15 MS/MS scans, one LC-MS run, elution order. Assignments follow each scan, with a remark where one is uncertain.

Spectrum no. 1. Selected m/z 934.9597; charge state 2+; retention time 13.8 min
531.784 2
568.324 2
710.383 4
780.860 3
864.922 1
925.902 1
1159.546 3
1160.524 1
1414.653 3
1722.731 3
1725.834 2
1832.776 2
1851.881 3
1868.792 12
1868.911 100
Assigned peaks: y12 (1159.546) | b8 (710.383) | parent (1868.911)
Candidates, best first:
1. AAPAAEKAPEAAAETSNGGR | low, 60%
2. another sequence or form | low, 40%

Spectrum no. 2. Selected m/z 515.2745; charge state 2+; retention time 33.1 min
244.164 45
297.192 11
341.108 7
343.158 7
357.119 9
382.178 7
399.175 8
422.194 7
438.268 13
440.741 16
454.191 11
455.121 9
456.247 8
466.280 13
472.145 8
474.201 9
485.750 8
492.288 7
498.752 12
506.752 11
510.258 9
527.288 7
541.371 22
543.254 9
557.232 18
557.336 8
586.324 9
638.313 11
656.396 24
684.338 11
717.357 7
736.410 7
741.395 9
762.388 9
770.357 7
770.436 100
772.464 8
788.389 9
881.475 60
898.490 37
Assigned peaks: y2 +PK (244.164) | y5 +ILA (541.371) | y6 +D (656.396) | y7 +N (770.436) | y8 +Q (898.490) | y3-H2O (297.192) | y8-NH3 (881.475) | y8-H2O^2+ (440.741) | b3-NH3 (357.119) | b4-NH3 (472.145) | parent-NH3^2+ (506.752) | internal NDI (343.158)
Candidates, best first:
1. MQNDILAPK | high, 99%
Monoisotopic mass: 1028.5325 Da
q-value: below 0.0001

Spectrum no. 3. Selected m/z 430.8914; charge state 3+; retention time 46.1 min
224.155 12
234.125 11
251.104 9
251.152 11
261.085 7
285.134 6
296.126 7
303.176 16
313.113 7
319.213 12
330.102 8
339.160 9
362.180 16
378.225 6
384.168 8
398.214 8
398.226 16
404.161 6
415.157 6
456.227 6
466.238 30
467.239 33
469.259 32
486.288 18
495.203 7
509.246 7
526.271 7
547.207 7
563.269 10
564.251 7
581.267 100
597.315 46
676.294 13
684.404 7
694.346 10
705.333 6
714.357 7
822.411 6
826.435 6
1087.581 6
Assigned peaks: y2 +QR (303.176) | y3 +Y (466.238) | y4 +D (581.267) | y5 +L (694.346) | y6 +Q (822.411) | b2 +LH (251.152) | b3 +F (398.214) | b4 +A (469.259) | b5 +Q (597.315) | y4-NH3 (564.251) | y5-NH3^2+ (339.160) | internal HF (285.134)
Candidates, best first:
1. LHFAQLDYQR | high, 99%
Monoisotopic mass: 1289.6517 Da
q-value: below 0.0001
Protein: Membrane fusion protein, cobalt-zinc-cadmium efflux system (SAMN05444388_1254, A0A1M6Y228)

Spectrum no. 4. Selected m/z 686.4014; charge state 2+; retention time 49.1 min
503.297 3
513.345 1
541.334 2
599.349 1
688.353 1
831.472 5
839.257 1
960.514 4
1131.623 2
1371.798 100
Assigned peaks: y5 (503.297) | y9 (831.472) | y10 +E (960.514) | b5 (541.334) | b13^2+ (599.349) | a5 (513.345) | parent (1371.798)
Candidates, best first:
1. KLGLEGASITAVGR | fairly high, 90%
Monoisotopic mass: 1370.7882 Da
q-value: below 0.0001
Protein: TonB-linked outer membrane protein, SusC/RagA family (SAMN05444388_11434, A0A1M5UKU0)

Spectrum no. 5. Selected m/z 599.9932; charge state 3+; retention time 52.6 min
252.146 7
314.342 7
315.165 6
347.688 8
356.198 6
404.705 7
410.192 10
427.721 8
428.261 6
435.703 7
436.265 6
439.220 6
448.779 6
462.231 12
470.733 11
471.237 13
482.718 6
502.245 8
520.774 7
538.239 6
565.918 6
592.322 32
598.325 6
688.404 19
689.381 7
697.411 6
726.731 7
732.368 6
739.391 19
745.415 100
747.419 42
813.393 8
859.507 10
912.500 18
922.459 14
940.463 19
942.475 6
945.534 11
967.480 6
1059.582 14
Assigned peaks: y7 (688.404) | y8 +G (745.415) | y10 +SI (945.534) | y11 +N (1059.582) | b5 (592.322) | b6 +F (739.391) | b8 +NS (940.463) | b8^2+ (470.733) | b8-H2O (922.459) | b8-NH3^2+ (462.231) | internal NSI (315.165)
Candidates, best first:
1. IHVNQFNSIGGIQSGVK | fairly high, 90%
Monoisotopic mass: 1796.9533 Da
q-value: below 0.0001
Protein: Imidazolonepropionase (hutI, A5FB49)

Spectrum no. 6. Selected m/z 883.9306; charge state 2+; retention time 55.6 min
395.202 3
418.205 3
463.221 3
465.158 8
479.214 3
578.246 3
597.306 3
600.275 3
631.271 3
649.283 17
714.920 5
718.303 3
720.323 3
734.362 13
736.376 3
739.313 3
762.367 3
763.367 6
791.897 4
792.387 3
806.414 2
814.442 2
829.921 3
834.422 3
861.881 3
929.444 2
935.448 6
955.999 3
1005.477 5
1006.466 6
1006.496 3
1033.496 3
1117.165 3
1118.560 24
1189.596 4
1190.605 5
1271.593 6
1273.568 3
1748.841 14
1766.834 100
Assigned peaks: y3 +YGR (395.202) | y6 +HTT (734.362) | y9 +AEA (1005.477) | y10 +L (1118.560) | y11 +A (1189.596) | b5 (578.246) | b6 +A (649.283) | b7 +L (762.367) | b12 (1271.593) | b6-H2O (631.271) | parent (1766.834) | internal IDYA (463.221) | y11 iso1 (1190.605)
Candidates, best first:
1. ADIDYALAEAHTTYGR | fairly high, 90%
Monoisotopic mass: 1765.8271 Da
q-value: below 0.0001
Protein: Small ribosomal subunit protein uS3 (rpsC, A5FMZ4)

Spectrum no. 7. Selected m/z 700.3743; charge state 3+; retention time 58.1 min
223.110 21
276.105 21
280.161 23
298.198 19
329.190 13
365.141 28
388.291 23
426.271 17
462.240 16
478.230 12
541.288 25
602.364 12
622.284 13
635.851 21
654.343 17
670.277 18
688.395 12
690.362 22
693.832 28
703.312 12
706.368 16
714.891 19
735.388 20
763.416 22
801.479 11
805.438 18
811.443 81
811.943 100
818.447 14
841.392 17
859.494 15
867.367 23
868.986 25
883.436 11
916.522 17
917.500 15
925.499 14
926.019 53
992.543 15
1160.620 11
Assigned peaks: y3 +KIK (388.291) | y6 +NGE (688.395) | y8 +VE (916.522) | y10 +LM (1160.620) | y15^2+ (811.443) | b3 +SYN (365.141) | b4 +L (478.230) | b13^2+ (706.368) | a2 (223.110) | y15^2+ iso1 (811.943)
Candidates, best first:
1. SYNLPVGAHLMVENGEKIK | fairly high, 90%
Monoisotopic mass: 2098.0881 Da
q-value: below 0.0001
Protein: DNA-directed RNA polymerase subunit beta' (rpoC, A5FIJ4)

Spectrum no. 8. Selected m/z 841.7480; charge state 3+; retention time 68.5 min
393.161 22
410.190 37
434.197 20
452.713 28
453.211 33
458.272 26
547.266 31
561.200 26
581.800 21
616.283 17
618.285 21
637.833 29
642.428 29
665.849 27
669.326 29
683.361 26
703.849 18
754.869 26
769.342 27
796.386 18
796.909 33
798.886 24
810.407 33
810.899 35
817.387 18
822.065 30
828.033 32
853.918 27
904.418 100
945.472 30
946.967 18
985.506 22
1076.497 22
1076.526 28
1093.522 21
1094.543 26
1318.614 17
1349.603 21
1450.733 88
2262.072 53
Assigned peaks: y5 (618.285) | y7 +AQ (817.387) | y8 +S (904.418) | y8^2+ (452.713) | b6 (796.386) | b9 +PAE (1093.522) | b9^2+ (547.266) | b14^2+ (810.407) | b15^2+ +S (853.918) | b20 (2262.072) | b9-NH3 (1076.497)
Candidates, best first:
1. LYKNNYPAELWGGISAQC[Carbamidomethyl]PVDK | fairly high, 90%
Monoisotopic mass: 2522.2264 Da
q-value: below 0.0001
Protein: DUF1349 domain-containing protein (BKM63_02180, A0A1J7CWR2)

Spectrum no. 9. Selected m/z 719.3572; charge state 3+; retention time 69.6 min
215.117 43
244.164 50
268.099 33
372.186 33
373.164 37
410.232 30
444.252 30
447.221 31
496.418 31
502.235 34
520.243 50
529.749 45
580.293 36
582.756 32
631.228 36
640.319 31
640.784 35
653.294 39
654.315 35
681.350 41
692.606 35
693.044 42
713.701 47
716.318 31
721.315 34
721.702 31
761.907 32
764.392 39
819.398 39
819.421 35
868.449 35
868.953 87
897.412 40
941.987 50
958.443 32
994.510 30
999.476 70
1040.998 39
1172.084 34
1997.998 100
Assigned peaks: y2 +PK (244.164) | y15^2+ (868.449) | y16^2+ +F (941.987) | y17 +D (1997.998) | b5 (520.243) | b8 +DVY (897.412) | y18-H2O^2+ (1040.998) | b5-H2O (502.235) | b7-H2O (716.318) | internal KNE (372.186)
Candidates, best first:
1. GTDFVDVYAKNETEMVIPK | fairly high, 90%
Monoisotopic mass: 2155.0507 Da
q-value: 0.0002
Protein: Lipoprotein (SAMN05444388_106112, A0A1M5PZC4)

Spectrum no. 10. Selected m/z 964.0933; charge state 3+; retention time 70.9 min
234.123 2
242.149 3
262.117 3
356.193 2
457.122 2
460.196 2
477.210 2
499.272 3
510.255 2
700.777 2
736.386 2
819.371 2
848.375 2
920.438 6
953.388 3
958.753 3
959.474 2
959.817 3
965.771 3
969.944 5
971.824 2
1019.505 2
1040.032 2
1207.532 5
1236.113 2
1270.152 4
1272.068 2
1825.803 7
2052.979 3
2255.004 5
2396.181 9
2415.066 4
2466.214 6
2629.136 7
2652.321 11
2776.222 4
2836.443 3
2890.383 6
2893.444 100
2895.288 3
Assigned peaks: y6 (736.386) | y14^2+ (819.371) | y16 +MG (1825.803) | y17^2+ +L (969.944) | y21^2+ (1207.532) | y23 +SQ (2629.136) | y24 +F (2776.222) | b2 +NF (262.117) | b4 +SQ (477.210) | a2 (234.123)
Candidates, best first:
1. NFSQC[Carbamidomethyl]DSLLMGNNC[Carbamidomethyl]GAHTFPYIESK | fairly high, 90%
Monoisotopic mass: 2889.2520 Da
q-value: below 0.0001

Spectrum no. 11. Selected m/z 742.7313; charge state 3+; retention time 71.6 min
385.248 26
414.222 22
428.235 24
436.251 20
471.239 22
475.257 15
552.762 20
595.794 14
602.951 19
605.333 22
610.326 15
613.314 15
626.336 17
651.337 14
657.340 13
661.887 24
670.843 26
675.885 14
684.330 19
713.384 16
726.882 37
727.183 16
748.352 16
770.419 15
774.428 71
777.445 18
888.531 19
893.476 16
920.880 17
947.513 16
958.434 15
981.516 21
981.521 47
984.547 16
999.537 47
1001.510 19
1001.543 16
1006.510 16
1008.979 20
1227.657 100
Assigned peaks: y7 (774.428) | y9 +NL (1001.543) | y11 +PE (1227.657) | b4 (471.239) | b6 +SV (657.340) | b7 +L (770.419) | b9 +TQ (999.537) | b11^2+ +PE (613.314) | b13^2+ +NL (726.882) | y9-NH3 (984.547) | y11-H2O^2+ (605.333) | b9-H2O (981.516)
Candidates, best first:
1. YGIHSVLTQPENLTLDAINK | fairly high, 90%
Monoisotopic mass: 2225.1692 Da
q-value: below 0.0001

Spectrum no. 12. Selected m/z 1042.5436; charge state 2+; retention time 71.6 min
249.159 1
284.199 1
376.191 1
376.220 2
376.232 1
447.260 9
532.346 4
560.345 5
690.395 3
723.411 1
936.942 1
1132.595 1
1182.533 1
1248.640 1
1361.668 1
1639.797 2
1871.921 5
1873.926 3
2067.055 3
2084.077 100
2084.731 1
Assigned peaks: y6 (690.395) | y10 (1132.595) | y12 +ND (1361.668) | y16 (1871.921) | b3 +VIY (376.220) | b4 +A (447.260) | b5 +I (560.345) | b6 +Y (723.411) | b10 (1182.533) | a5 (532.346) | parent (2084.077)
Candidates, best first:
1. VIYAIYNDDDVLMNAVKK | high, 99%
Monoisotopic mass: 2083.0660 Da
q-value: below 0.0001
Protein: Quinol:cytochrome c oxidoreductase membrane protein (SAMN05444388_101278, A0A1M5G713)

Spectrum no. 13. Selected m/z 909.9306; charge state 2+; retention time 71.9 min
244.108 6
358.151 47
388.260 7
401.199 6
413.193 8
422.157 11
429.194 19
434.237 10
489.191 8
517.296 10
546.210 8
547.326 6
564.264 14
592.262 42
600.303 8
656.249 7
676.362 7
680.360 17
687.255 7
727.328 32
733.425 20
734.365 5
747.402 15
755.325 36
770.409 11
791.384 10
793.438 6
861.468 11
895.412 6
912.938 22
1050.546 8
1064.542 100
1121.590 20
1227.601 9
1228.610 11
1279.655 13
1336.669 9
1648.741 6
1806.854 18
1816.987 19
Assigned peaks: y3 +WTK (434.237) | y4 +L (547.326) | y5 +E (676.362) | y6 +A (747.402) | y9 +PGY (1064.542) | y10 +Y (1227.601) | y13 +EEY (1648.741) | b4 (429.194) | b5 +Y (592.262) | b6 +Y (755.325) | a4 (401.199) | a5 (564.264) | a6 (727.328) | internal EEY (422.157) | y10 iso1 (1228.610)
Candidates, best first:
1. AVEEYYPGYAELWTK | high, 99%
Monoisotopic mass: 1817.8512 Da
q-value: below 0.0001
Protein: Probable oxidoreductase, LLM family (SAMN05444388_104266, A0A1M6UST1)

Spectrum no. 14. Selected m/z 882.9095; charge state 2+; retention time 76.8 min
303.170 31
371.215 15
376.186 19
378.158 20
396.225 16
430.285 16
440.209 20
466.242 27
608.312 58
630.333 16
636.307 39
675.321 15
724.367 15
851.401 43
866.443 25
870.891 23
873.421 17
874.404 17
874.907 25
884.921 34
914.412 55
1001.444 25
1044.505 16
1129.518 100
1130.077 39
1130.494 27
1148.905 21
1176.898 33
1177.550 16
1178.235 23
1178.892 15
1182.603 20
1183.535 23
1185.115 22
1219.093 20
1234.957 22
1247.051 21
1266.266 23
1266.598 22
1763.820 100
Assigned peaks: y3 +YQR (466.242) | y6 +FDW (914.412) | y7 +S (1001.444) | y9 +GA (1129.518) | b3 +IFD (376.186) | b5 +M[Oxidation]L (636.307) | b8 +GAS (851.401) | b6-H2O (675.321) | a5 (608.312) | parent-NH3^2+ (874.404) | parent-NH3^2+ iso1 (874.907)
Candidates, best first:
1. IFDM[Oxidation]LGASFDWYQR | fairly high, 90%
Monoisotopic mass: 1763.7977 Da
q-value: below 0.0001

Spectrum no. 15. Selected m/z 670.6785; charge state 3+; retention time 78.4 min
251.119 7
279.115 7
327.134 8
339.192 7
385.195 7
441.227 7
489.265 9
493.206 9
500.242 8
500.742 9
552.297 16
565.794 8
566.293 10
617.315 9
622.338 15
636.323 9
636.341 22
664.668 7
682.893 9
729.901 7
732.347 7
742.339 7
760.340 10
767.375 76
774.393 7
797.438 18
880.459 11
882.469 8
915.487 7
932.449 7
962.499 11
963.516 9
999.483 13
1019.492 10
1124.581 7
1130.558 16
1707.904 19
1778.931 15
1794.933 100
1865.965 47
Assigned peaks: y5 (489.265) | y6 +F (636.341) | y7 +M (767.375) | y8 +L (880.459) | y15 (1707.904) | y16 +S (1794.933) | y17 +A (1865.965) | b8 (760.340) | b11 +KEL (1130.558) | b11^2+ (565.794) | b12^2+ +L (622.338) | b18^2+ (932.449) | b8-H2O (742.339) | b10-H2O (999.483) | b10-H2O^2+ (500.242) | b10-NH3^2+ (500.742) | a8 (732.347) | parent-H2O^3+ (664.668) | internal MF-CO (251.119) | internal MF (279.115) | b11^2+ iso1 (566.293)
Candidates, best first:
1. SGASDTQIKELLMFVDGAK | high, 99%
Monoisotopic mass: 2009.0139 Da
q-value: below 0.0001
Protein: DUF4252 domain-containing protein (SAMN05444388_10377, A0A1M5KHI1)

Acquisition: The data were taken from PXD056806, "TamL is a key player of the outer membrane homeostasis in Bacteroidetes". Organism of origin: Flavobacterium johnsoniae. The study asks what the TamA-like lipoprotein TamL does in the Bacteroidota Flavobacterium johnsoniae, using an IPTG-controlled TamL depletion strain. Cells were grown with IPTG (TamL expressed) or without it (TamL depleted), and outer membrane fractions and outer membrane vesicles were compared by label-free proteomics, with lipidomics and pull-downs as further analyses. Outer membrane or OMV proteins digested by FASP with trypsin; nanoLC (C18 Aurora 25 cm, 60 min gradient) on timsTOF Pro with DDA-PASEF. Conditions of this sample: medium: CYE medium. Protease for the digest: trypsin. MS/MS acquired on timsTOF Pro.